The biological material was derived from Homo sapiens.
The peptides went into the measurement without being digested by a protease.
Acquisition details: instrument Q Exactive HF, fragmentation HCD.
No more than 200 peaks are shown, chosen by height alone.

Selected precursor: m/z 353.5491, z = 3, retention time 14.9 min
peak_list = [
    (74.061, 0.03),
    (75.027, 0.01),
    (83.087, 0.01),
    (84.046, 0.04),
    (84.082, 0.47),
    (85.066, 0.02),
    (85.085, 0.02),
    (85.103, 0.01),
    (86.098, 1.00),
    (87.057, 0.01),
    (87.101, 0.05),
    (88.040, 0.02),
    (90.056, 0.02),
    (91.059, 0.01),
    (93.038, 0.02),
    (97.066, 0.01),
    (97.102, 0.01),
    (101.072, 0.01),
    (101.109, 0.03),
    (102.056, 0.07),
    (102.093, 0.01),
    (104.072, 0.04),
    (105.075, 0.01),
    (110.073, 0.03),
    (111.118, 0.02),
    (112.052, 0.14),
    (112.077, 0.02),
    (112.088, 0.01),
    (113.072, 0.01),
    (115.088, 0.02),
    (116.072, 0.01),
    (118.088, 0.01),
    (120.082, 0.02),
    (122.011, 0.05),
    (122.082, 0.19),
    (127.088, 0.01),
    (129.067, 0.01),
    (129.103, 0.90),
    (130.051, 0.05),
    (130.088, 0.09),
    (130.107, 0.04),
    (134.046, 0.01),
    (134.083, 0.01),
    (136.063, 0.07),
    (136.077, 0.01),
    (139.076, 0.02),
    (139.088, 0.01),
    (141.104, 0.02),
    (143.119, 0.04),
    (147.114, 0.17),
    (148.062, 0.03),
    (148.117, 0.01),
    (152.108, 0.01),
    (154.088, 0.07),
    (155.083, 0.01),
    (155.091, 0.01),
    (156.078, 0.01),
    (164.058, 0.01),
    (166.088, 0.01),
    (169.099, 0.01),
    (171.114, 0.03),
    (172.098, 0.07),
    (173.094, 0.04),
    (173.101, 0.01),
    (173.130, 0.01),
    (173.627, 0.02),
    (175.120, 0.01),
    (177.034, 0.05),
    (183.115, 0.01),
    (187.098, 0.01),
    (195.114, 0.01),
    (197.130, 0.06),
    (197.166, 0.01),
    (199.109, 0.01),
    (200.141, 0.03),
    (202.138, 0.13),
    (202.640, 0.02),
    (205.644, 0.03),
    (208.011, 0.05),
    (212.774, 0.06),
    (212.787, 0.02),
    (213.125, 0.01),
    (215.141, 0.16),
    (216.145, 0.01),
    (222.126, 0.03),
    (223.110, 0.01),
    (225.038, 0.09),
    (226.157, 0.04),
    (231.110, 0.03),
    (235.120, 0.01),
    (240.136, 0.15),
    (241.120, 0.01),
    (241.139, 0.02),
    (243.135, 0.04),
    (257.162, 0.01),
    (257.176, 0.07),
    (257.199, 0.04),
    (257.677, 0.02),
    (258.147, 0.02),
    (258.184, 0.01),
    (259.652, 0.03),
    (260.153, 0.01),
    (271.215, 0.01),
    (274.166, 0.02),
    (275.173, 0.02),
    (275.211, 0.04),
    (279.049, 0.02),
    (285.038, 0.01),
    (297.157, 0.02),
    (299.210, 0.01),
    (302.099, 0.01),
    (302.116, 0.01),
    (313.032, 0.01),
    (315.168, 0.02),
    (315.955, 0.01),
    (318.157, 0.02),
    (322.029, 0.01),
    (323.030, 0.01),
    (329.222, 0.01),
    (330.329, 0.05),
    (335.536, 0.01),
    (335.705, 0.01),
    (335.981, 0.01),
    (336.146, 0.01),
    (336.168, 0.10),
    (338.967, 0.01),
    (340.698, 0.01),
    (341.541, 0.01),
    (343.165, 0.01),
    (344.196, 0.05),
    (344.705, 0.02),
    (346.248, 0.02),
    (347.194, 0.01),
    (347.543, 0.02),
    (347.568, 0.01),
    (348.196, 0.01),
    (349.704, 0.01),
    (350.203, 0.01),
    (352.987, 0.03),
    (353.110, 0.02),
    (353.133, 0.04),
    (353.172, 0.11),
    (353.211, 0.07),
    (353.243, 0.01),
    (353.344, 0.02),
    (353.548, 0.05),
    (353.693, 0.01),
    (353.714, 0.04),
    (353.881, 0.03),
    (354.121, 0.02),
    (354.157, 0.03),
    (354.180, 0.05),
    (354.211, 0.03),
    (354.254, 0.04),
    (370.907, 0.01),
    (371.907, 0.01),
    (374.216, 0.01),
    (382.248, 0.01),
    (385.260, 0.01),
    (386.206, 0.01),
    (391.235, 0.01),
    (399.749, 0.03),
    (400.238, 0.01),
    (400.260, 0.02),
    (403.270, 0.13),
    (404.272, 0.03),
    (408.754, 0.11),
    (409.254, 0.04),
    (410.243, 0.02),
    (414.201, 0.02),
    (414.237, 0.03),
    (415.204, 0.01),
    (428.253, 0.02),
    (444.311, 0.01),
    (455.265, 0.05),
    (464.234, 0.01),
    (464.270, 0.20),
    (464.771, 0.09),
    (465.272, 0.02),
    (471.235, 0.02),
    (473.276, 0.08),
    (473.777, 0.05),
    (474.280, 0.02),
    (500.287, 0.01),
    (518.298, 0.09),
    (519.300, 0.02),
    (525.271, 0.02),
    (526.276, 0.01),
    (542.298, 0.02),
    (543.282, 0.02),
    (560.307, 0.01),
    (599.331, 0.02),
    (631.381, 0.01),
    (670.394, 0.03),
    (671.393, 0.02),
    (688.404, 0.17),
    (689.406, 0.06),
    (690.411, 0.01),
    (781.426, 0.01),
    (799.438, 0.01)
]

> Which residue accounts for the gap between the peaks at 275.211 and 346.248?
A residue mass of 71.037, that of alanine (A), matches the observed gap of 71.037.

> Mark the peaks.
147.114 y1 +K | 74.061 y1++ | 275.211 y2 +K | 346.248 y3 +A | 173.627 y3++ | 403.270 y4 +G | 202.138 y4++ | 518.298 y5 +D | 259.652 y5++ | 631.381 y6 +L | 688.404 y7 +G | 344.705 y7++ | 408.754 y8++ +K | 473.276 y9++ +E | 243.135 b2 +LE | 428.253 b4 +KG | 129.103 y1-H2O | 130.088 y1-NH3 | 257.199 y2-H2O | 258.184 y2-NH3 | 329.222 y3-NH3 | 385.260 y4-H2O | 500.287 y5-H2O | 670.394 y7-H2O | 399.749 y8-H2O++ | 400.238 y8-NH3++ | 464.270 y9-H2O++ | 410.243 b4-H2O | 348.196 b7-H2O++ | 215.141 a2 | 400.260 a4 | 347.543 parent-H2O+++ | 353.548 parent+++ | 257.162 int GAK | 297.157 int EKG-H2O | 299.210 int KGL | 315.168 int EKG | 343.165 int GLDG | 414.237 int KGLD | 84.046 imm(E-H2O) | 84.082 imm(K-NH3) | 86.098 imm(L/I) | 88.040 imm(D) | 101.109 imm(K) | 102.056 imm(E) | 85.085 imm(K-NH3) iso1 | 87.101 imm(L/I) iso1 | 130.107 y1-H2O iso1 | 148.117 y1 iso1 | 202.640 y4++ iso1 | 216.145 a2 iso1 | 260.153 y5++ iso1 | 353.881 parent+++ iso1 | 404.272 y4 iso1 | 409.254 y8++ iso1 | 464.771 y9-H2O++ iso1 | 465.272 y9-H2O++ iso2 | 473.777 y9++ iso1 | 474.280 y9++ iso2 | 519.300 y5 iso1 | 671.393 y7-H2O iso1 | 689.406 y7 iso1 | 690.411 y7 iso2

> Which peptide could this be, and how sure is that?
* LEKGLDGAKK	0.99

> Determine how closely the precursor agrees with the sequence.
The expected m/z is 353.5450, making the error +11.6 ppm.

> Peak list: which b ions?
b2 and b4.

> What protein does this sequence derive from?
Dermcidin (DCD, P81605), residues 66 to 75.